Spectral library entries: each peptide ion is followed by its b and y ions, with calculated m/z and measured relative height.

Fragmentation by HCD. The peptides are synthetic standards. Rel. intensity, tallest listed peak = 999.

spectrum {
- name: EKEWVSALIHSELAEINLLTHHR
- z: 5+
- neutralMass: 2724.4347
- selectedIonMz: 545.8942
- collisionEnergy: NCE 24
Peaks
175.12 (16) [y1] 225.12 (7) [y3++]
258.14 (12) [b2] 312.18 (15) [y2]
332.19 (14) [y5++] 336.67 (31) [b5++]
380.19 (10) [b6++] 387.19 (10) [b3]
388.73 (17) [y6++] 401.89 (10) [y10+++]
445.75 (93) [y7++] 449.24 (23) [y3]
502.29 (83) [y8++] 550.28 (52) [y4]
557.30 (88) [y14+++] 566.81 (95) [y9++]
573.27 (67) [b4] 594.99 (127) [y15+++]
602.33 (53) [y10++] 632.69 (224) [y16+++]
640.84 (11) [b11++] 656.37 (289) [y17+++]
658.88 (22) [y11++] 663.37 (43) [y5]
672.34 (34) [b5] 685.38 (999) [y18+++]
705.36 (25) [b12++] 718.40 (23) [y19+++]
761.90 (30) [b13++] 766.91 (71) [y13++]
776.45 (13) [y6] 797.42 (10) [b14++]
835.44 (83) [y14++] 861.94 (23) [b15++]
890.50 (15) [y7] 891.98 (23) [y15++]
975.50 (9) [b17++]
}

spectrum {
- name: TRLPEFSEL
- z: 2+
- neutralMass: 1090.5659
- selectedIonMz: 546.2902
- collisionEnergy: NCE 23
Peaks
132.10 (393) [y1] 258.16 (82) [b2]
261.14 (142) [y2] 299.17 (11) [b5++]
348.18 (159) [y3] 371.24 (142) [b3]
372.71 (77) [b6++] 416.22 (201) [b7++]
468.29 (22) [b4] 480.74 (391) [b8++]
495.24 (76) [y4] 597.34 (316) [b5]
721.34 (102) [y6] 744.40 (648) [b6]
831.44 (579) [b7] 834.42 (82) [y7]
960.48 (999) [b8]
}

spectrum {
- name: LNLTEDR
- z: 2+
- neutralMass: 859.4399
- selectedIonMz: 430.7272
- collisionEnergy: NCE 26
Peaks
175.12 (129) [y1] 228.13 (711) [b2]
260.62 (9) [y4++] 290.15 (144) [y2]
317.16 (29) [y5++] 341.22 (45) [b3]
374.19 (11) [y6++] 419.19 (409) [y3]
442.27 (7) [b4] 520.24 (708) [y4]
633.32 (999) [y5] 747.36 (500) [y6]
}

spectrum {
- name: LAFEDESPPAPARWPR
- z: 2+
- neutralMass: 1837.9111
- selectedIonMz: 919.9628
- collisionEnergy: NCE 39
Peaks
175.12 (542) [y1] 185.13 (574) [b2]
272.17 (535) [y2] 332.20 (247) [b3]
458.25 (323) [y3] 461.24 (89) [b4]
475.77 (327) [y8++] 524.30 (999) [y9++]
567.81 (609) [y10++] 576.27 (123) [b5]
632.33 (744) [y11++] 689.85 (165) [y12++]
754.37 (70) [y13++] 782.44 (215) [y6]
827.90 (81) [y14++] 853.48 (98) [y7]
863.42 (96) [y15++] 950.53 (317) [y8]
1047.58 (315) [y9] 1057.48 (35) [b10]
1134.62 (85) [y10] 1263.66 (48) [y11]
1567.75 (35) [b14]
}

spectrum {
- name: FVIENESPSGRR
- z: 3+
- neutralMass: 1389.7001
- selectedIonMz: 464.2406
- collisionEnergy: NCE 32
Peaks
175.12 (190) [y1] 247.14 (97) [b2]
286.67 (26) [y5++] 330.18 (123) [y6++]
394.70 (23) [y7++] 451.73 (189) [y8++]
489.27 (20) [b4] 516.25 (312) [y9++]
572.33 (44) [y5] 572.79 (999) [y10++]
622.32 (183) [y11++] 659.36 (35) [y6]
902.44 (15) [y8]
}